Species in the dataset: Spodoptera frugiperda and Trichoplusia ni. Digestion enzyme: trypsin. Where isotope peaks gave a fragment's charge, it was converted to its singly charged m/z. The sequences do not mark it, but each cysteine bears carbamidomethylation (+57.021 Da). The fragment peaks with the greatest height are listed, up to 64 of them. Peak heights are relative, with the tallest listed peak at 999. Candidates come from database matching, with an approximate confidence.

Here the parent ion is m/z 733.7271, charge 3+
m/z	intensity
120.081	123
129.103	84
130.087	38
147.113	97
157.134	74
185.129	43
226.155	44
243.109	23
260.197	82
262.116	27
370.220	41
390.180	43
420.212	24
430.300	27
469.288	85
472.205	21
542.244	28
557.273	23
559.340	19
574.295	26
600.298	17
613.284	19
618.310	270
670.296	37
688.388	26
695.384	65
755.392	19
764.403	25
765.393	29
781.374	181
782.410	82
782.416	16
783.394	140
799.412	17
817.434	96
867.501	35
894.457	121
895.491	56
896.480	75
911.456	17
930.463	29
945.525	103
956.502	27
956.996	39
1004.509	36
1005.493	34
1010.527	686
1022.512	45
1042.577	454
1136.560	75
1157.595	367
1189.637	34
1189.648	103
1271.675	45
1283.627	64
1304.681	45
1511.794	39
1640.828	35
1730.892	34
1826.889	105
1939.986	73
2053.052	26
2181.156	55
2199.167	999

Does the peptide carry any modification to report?
No, there is none to report.

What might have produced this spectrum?
VNRVPESIDFPKEEEGILK
P(correct): 99%

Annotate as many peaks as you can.
m/z 147.113: y1
m/z 260.197: y2
m/z 430.300: y4
m/z 559.340: y5
m/z 688.388: y6
m/z 817.434: y7
m/z 945.525: y8
m/z 1042.577: y9
m/z 1189.648: y10
m/z 1304.681: y11
m/z 1730.892: y15
m/z 370.220: b3
m/z 469.288: b4
m/z 695.384: b6
m/z 782.416: b7
m/z 895.491: b8
m/z 1010.527: b9
m/z 1157.595: b10
m/z 1511.794: b13
m/z 1640.828: b14
m/z 1826.889: b16
m/z 1939.986: b17
m/z 2053.052: b18
m/z 129.103: y1-H2O
m/z 130.087: y1-NH3
m/z 764.403: b7-H2O
m/z 765.393: b7-NH3
m/z 867.501: a8
m/z 2199.167: parent
m/z 226.155: int PK
m/z 542.244: int PESID
m/z 613.284: int PKEEE
m/z 120.081: Imm-F

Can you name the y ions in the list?
y1, y2, y4, y5, y6, y7, y8, y9, y10, y11 and y15.

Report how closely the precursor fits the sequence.
Calculated m/z: 733.7267; error: +0.5 ppm.